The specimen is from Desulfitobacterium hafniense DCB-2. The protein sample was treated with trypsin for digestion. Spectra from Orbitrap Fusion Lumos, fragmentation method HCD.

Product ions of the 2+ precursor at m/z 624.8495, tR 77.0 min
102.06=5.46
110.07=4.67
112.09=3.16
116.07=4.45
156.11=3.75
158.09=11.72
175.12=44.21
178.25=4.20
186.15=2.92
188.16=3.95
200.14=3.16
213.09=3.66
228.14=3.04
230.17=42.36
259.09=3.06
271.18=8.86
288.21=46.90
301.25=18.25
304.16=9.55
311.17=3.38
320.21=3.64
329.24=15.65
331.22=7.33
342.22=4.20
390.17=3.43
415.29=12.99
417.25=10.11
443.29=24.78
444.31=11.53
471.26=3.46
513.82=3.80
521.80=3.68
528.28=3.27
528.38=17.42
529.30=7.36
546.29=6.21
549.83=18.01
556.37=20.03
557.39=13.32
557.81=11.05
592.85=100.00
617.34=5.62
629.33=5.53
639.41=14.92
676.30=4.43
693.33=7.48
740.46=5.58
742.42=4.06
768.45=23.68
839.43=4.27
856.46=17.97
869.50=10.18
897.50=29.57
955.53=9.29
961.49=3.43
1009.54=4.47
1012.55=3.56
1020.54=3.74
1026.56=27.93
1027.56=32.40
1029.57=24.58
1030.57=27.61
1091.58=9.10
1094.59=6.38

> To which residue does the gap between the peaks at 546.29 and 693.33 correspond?
For a gap of 147.04, the match is methionine (M) with oxidation, with residue mass 147.04.

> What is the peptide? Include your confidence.
[TMT6plex]-VNLM[Oxidation]EELR 0.99

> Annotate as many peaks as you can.
- 592.85: precursor-CH4SO++
- 288.21: y2
- 175.12: y1
- 230.17: whole tag
- 897.50: b6-CH4SO
- 443.29: b2
- 768.45: b5-CH4SO
- 556.37: b3
- 301.25: a1
- 856.46: y7-CH4SO
- 528.38: a3
- 329.24: b1
- 639.41: b4-CH4SO
- 415.29: a2
- 158.09: y1-NH3
- 417.25: y3
- 271.18: y2-NH3
- 693.33: y5
- 546.29: y4
- 629.33: y5-CH4SO
- 102.06: E immonium
- 676.30: y5-NH3
- 742.42: y6-CH4SO
- 961.49: b6
- 528.28: y4-H2O
- 112.09: R-NH3 immonium

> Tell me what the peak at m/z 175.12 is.
m/z 175.12 = y1; the last residue (R), charge 1+.

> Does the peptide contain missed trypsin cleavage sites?
It has none.